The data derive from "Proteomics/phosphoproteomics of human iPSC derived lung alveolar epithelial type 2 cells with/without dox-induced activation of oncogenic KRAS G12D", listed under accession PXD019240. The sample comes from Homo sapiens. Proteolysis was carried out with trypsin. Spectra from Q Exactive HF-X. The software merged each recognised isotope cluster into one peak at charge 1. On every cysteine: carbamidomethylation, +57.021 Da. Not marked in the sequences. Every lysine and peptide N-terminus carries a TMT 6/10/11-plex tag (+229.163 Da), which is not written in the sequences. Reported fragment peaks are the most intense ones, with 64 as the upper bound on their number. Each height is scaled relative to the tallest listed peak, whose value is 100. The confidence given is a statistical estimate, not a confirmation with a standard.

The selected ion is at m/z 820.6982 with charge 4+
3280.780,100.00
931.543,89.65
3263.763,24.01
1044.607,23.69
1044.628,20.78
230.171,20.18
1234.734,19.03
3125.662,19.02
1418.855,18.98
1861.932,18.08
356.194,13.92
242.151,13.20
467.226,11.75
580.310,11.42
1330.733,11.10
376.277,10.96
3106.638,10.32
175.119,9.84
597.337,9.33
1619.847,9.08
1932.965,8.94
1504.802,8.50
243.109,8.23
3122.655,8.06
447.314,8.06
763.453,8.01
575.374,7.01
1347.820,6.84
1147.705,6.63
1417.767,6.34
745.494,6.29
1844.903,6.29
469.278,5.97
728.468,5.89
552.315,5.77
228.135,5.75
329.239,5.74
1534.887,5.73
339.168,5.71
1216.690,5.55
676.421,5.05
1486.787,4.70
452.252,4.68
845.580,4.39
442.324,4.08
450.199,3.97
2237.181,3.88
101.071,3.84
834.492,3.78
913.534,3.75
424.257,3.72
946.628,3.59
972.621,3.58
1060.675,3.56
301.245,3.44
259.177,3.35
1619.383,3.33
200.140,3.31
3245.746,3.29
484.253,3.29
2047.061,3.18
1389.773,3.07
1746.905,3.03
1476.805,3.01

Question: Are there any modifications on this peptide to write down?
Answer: No modifications to list.

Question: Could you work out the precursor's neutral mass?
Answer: 3278.764 Da; that is (m/z − 1.00728) times 4.

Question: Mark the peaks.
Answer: 175.119 -> y1+ +R; 845.580 -> y5+; 946.628 -> y6+ +T; 1060.675 -> y7+ +N; 1147.705 -> y8+ +S; 1234.734 -> y9+ +S; 1347.820 -> y10+ +L; 1418.855 -> y11+ +A; 329.239 -> b1+ +V; 442.324 -> b2+ +L; 745.494 -> b4+ +FR; 1044.607 -> b7+ +PSD; 1216.690 -> b9+ +TA; 1330.733 -> b10+ +N; 1417.767 -> b11+ +S; 1504.802 -> b12+ +S; 1746.905 -> b14+ +NQ; 1861.932 -> b15+ +D; 1932.965 -> b16+ +A; 2047.061 -> y17-NH3+; 728.468 -> b4-NH3+; 1486.787 -> b12-H2O+; 1844.903 -> b15-NH3+; 301.245 -> a1+; 1389.773 -> a11+; 1476.805 -> a12+; 101.071 -> Imm-Q; 230.171 -> cleaved tag

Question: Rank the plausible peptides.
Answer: VLFRPSDTANSSNQDALSSNTSLKLR
Est. probability: 0.99